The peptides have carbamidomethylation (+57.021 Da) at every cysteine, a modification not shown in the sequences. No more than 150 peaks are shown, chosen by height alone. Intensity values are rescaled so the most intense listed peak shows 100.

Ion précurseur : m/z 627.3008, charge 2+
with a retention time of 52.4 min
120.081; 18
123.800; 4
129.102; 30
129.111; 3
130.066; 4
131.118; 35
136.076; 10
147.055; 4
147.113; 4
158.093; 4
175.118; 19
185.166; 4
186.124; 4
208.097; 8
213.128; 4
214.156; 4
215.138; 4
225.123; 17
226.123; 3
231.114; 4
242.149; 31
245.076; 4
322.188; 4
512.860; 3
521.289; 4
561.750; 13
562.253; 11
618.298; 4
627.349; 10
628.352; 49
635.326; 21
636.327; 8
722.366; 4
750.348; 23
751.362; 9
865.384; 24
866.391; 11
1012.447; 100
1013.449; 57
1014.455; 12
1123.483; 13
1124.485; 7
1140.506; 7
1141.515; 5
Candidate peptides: {"IQFDDNAQFR": 0.99}
Modifications: none
Calculated monoisotopic mass: 1252.5836 Da
Precursor error: +2.7 ppm
Bond coverage: 8 of 9
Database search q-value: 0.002
Precursor neutral mass: 1252.587 Da
Order not fixed by the main ion series: A7-Q8
Matched peaks: imm. F at 120.081 | y1-NH3 at 158.093 | y1 at 175.118 | a2 at 214.156 | b2-NH3 at 225.123 | b2 at 242.149 | y2 at 322.188 | y4 at 521.289 | y9-H2O++ at 561.750 | y9-H2O++ isotope at 562.253 | p-H2O++ at 618.298 | y5 at 635.326 | y5 isotope at 636.327 | y6 at 750.348 | y7 at 865.384 | y7 isotope at 866.391 | y8 at 1012.447 | y8 isotope at 1013.449 | y8 2nd isotope at 1014.455 | y9-NH3 at 1123.483 | y9-NH3 isotope at 1124.485 | y9 at 1140.506 | y9 isotope at 1141.515

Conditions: Enzyme: trypsin. The experiment used Q Exactive HF as its mass spectrometer.